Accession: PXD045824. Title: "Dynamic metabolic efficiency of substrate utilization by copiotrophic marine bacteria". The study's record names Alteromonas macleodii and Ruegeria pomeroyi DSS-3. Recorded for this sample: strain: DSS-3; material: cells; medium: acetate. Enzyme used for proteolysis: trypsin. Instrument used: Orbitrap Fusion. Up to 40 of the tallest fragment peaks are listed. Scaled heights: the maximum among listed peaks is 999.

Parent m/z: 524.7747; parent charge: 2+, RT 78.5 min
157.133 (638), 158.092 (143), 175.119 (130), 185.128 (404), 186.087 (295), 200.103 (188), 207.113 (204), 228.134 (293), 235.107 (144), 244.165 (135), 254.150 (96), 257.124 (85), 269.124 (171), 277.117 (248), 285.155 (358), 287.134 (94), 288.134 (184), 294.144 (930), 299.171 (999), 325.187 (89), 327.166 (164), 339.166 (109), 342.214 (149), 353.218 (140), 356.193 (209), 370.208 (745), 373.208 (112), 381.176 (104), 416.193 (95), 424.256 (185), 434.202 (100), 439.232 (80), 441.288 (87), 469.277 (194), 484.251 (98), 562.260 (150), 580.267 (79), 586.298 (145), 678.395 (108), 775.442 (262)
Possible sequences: {"ALNAVQASFQ": 0.99}
Mods: none; Precursor error: -0.1 ppm; Share of listed intensity explained: 72%; Bonds covered: 6 of 9; Protein's organism: Ruegeria pomeroyi; Order taken from the database: A1-L2, Q6-A7, F9-Q10
Fragment ions:
m/z 157.133: a2
m/z 158.092: internal NA-CO
m/z 185.128: b2
m/z 186.087: internal NA
m/z 200.103: internal QA
m/z 207.113: internal SF-CO
m/z 228.134: internal LN
m/z 235.107: internal SF
m/z 269.124: internal QAS-H2O
m/z 277.117: y2-NH3
m/z 285.155: internal NAV
m/z 287.134: internal QAS
m/z 294.144: y2
m/z 299.171: b3
m/z 342.214: a4
m/z 370.208: b4
m/z 381.176: y3
m/z 434.202: y4-H2O
m/z 469.277: b5
m/z 562.260: y5-H2O
m/z 580.267: y5